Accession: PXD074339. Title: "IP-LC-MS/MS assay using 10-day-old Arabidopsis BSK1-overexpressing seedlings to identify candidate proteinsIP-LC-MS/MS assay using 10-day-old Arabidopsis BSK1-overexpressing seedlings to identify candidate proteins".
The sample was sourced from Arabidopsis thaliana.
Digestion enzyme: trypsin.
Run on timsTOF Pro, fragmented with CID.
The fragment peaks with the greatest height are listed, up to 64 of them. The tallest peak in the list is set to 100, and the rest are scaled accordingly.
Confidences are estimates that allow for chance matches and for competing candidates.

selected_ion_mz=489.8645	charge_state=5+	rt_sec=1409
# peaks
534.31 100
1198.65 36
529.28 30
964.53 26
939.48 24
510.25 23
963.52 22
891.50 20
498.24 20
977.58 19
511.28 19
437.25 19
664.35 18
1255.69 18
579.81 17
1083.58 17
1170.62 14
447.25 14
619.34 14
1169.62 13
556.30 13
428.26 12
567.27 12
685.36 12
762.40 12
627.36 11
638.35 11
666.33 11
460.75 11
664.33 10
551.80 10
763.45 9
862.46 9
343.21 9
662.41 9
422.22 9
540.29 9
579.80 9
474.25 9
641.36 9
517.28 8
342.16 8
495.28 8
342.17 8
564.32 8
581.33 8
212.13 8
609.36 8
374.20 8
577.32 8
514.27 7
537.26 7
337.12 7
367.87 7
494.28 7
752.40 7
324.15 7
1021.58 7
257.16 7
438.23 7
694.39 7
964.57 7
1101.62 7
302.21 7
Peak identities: y3 +YVR = 437.25, y4 +P = 534.31, y5 +K = 662.41, y6 +T = 763.45, y8 +SN = 964.53, y9+++ +H = 367.87, y10 +P = 1198.65, y2-NH3 = 257.16, y4-NH3 = 517.28, y8-NH3++ = 474.25, y9-H2O = 1083.58, b13-NH3++ = 664.35, int(HFG) = 342.16
Peptide call: [+57.0215]-EAVKHFGPAPGVPHSNTKPYVR, 10%; or EAVKH[+57.0215]FGPAPGVPHSNTKPYVR, 10%; or EAVK[+57.0215]HFGPAPGVPHSNTKPYVR, 10%; or another sequence or form, 70%